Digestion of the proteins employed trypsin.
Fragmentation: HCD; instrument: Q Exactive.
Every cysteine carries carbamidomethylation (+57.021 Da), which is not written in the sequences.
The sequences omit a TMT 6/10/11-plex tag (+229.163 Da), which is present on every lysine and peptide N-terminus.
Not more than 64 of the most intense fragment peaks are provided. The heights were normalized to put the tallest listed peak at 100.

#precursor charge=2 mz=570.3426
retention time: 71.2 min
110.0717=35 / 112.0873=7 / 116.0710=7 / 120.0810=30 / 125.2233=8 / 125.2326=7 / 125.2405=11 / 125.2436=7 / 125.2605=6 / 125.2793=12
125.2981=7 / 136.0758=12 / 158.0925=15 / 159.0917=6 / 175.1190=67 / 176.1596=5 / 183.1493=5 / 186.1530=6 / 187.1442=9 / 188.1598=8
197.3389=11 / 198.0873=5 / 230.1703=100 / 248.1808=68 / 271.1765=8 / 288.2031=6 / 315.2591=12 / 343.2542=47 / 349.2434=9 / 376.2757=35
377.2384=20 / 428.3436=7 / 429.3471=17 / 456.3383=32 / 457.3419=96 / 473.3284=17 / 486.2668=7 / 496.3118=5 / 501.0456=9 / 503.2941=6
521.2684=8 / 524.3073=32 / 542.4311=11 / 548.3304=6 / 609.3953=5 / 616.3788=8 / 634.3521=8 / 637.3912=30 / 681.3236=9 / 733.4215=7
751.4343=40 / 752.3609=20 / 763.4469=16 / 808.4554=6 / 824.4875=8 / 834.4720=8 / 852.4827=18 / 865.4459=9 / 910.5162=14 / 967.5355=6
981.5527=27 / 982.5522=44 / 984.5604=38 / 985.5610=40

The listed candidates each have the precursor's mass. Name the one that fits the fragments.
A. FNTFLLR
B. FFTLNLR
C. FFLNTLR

C; FFLNTLR. For the b and y ions, the match counts are 5 for A, 7 for B and 10 for C.

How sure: very strong, 99%
Assignments:
imm(R-NH3)	112.09
imm(F)	120.08
y1-NH3	158.09
y1	175.12
intact tag	230.17
y2-NH3	271.18
y2	288.20
a1	349.24
b1	377.24
y4-NH3	486.27
a2	496.31
y4	503.29
b2	524.31
a3	609.40
y5	616.38
b3	637.39
b4-H2O	733.42
b4	751.43
y6	763.45
a5	824.49
b5-H2O	834.47
b5	852.48